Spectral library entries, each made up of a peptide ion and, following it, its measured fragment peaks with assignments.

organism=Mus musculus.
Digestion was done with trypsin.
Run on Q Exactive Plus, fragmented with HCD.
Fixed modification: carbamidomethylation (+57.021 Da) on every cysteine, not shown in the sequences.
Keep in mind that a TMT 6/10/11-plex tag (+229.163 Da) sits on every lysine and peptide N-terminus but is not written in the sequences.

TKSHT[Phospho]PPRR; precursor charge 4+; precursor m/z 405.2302
	[102.055] 14
	[110.072] 77 [imm(H)]
	[112.087] 47 [imm(R-NH3)]
	[115.087] 12
	[140.143] 298
	[143.154] 44
	[175.119] 179 [y1]
	[214.639] 15 [y3^2]
	[230.170] 51 [whole tag]
	[254.654] 33 [y4-NH3^2]
	[256.275] 910
	[263.167] 222 [y4^2]
	[304.686] 71 [y5-H3PO4^2]
	[315.180] 11
	[323.209] 31
	[332.539] 52
	[339.869] 13
	[355.557] 66
	[357.900] 11
	[365.727] 42
	[365.977] 43
	[369.228] 15
	[369.729] 15
	[369.980] 12
	[370.480] 13
	[371.917] 62
	[374.261] 29
	[376.233] 81
	[376.481] 161
	[376.731] 107
	[377.922] 18
	[380.486] 68
	[380.736] 999 [precursor-H3PO4^4]
	[380.986] 700 [precursor-H3PO4^4+i]
	[381.037] 15
	[385.238] 18
	[385.490] 13
	[388.259] 51 [b3^2]
	[393.233] 11
	[411.246] 44 [y3-NH3]
	[428.276] 59 [y3]
	[435.261] 14
	[442.790] 62
	[443.943] 16
	[444.282] 30
	[449.269] 45
	[454.602] 48
	[454.938] 92
	[456.789] 51 [b4^2]
	[473.281] 11
	[483.300] 13
	[497.799] 26
	[498.306] 151 [b5-H3PO4^2]
	[525.324] 17 [y4]
	[585.301] 14
	[595.340] 10
	[608.367] 11 [y5-H3PO4]
ID confidence: confident

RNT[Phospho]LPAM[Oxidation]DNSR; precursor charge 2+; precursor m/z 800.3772
	[112.087] 11 [imm(R-NH3)]
	[138.055] 28
	[175.119] 77 [y1]
	[230.170] 57 [whole tag]
	[262.150] 11 [y2]
	[316.162] 26
	[344.250] 27
	[376.194] 161 [y3]
	[386.270] 66 [b1]
	[458.257] 12
	[500.312] 23 [b2]
	[543.346] 11
	[566.326] 17
	[583.352] 225 [b3-H3PO4]
	[627.834] 17
	[632.333] 11
	[640.842] 11
	[641.335] 23
	[649.847] 11
	[673.338] 19
	[689.374] 26
	[696.437] 99 [b4-H3PO4]
	[697.429] 32
	[698.380] 54
	[701.873] 20
	[702.391] 22
	[705.394] 11
	[710.385] 87
	[710.881] 191
	[718.893] 52
	[719.392] 999
	[721.370] 11
	[721.873] 17
	[727.892] 11
	[728.398] 152
	[730.379] 31
	[733.372] 12
	[733.873] 29
	[736.377] 20
	[737.386] 21
	[741.870] 24
	[742.365] 147
	[742.880] 135
	[743.384] 166
	[750.376] 102
	[750.879] 205
	[751.389] 688 [precursor-H3PO4^2]
	[759.378] 42
	[759.877] 94
	[760.392] 159
	[768.380] 298 [precursor-CH4SO^2]
	[791.370] 26 [precursor-H2O^2]
	[791.867] 53 [precursor-NH3^2]
	[794.410] 27 [b4]
	[806.345] 73 [y7]
	[855.431] 85 [y8-CH4SO]
	[919.433] 63 [y8]
	[938.453] 11
	[1052.505] 20
	[1062.583] 29
	[1281.663] 10
	[1308.631] 21
	[1372.632] 28
	[1374.642] 10
ID confidence: confident